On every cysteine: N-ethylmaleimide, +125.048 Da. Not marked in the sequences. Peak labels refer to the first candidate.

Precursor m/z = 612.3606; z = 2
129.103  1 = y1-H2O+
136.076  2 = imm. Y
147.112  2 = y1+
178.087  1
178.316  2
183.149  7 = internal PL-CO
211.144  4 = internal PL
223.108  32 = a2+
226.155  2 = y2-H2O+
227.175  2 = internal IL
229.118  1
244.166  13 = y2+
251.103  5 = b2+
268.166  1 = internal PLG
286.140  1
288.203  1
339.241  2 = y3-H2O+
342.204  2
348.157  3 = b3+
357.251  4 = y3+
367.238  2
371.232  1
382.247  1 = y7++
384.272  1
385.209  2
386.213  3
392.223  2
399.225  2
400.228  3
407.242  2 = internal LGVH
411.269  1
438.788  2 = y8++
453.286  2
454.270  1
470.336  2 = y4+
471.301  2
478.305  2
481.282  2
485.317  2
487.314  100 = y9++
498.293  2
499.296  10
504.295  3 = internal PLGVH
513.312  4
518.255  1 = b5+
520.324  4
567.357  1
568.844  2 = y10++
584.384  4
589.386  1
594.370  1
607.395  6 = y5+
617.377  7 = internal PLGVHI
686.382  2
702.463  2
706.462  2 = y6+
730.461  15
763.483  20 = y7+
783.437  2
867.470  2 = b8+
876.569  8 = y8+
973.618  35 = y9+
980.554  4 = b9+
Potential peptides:
1) SYPLGVHILPK (prob. 99%)
PTMs: none
Formula: C59H94N14O14
Share of listed intensity explained: 77%
Bond coverage: 10 of 10
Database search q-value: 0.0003
Precursor neutral mass: 1222.707 Da
Order not shown by the fragments: none

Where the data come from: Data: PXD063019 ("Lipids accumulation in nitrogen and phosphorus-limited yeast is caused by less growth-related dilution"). Species in the dataset: Yarrowia lipolytica and Rhodotorula toruloides. Experimental condition: strain: IFO0880; material: cells; method: label-free data-dependent acquisition, Orbitrap Fusion Lumos. The digest was prepared with trypsin. Fragmentation by HCD.